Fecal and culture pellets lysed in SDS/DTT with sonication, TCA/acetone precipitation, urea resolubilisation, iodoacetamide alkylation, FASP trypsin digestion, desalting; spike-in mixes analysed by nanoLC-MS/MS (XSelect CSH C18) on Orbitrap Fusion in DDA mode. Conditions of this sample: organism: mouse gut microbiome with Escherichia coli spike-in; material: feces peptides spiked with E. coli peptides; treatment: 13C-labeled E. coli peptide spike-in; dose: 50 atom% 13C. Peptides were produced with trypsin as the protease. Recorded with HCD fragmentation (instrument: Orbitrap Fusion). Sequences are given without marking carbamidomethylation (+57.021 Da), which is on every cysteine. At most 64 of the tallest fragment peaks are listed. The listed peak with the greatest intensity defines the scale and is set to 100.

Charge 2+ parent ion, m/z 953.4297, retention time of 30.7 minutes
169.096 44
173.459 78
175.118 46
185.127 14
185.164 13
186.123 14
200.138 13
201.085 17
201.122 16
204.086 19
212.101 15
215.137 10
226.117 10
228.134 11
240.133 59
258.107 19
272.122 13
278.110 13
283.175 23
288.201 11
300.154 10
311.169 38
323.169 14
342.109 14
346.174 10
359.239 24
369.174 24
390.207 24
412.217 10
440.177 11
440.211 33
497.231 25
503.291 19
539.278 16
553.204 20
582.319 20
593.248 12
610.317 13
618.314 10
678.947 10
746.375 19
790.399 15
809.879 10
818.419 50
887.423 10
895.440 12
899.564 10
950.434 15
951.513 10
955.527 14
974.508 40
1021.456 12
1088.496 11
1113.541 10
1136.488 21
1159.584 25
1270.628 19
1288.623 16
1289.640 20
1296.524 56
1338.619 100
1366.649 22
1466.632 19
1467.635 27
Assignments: 175.118 (y1 +R), 390.207 (y3 +SQ), 503.291 (y4 +L), 790.399 (y7 +GTE), 950.434 (y8 +C), 1136.488 (y10 +DA), 1296.524 (y11 +C), 1466.632 (y13 +GI), 169.096 (b2 +AP), 240.133 (b3 +A), 311.169 (b4 +A), 440.211 (b5 +E), 497.231 (b6 +G), 610.317 (b7 +I), 283.175 (a4), 412.217 (a5), 582.319 (a7), 258.107 (int AEG), 272.122 (int AAE), 300.154 (int EGI), 369.174 (int PAAE), 539.278 (int PAAEGI), 1467.635 (y13 isotope)
Possible peptides: {"APAAEGICDACGTELSQR": "very high"}
Mods: only the fixed ones; Elemental formula: C75H124N24O30S2; Mass error: +4.8 ppm; Explained intensity: 43%; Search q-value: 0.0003; Observed mass: 1904.845 Da; Order not fixed by the main ion series: A1-P2, D9-A10, G12-E14, S16-Q17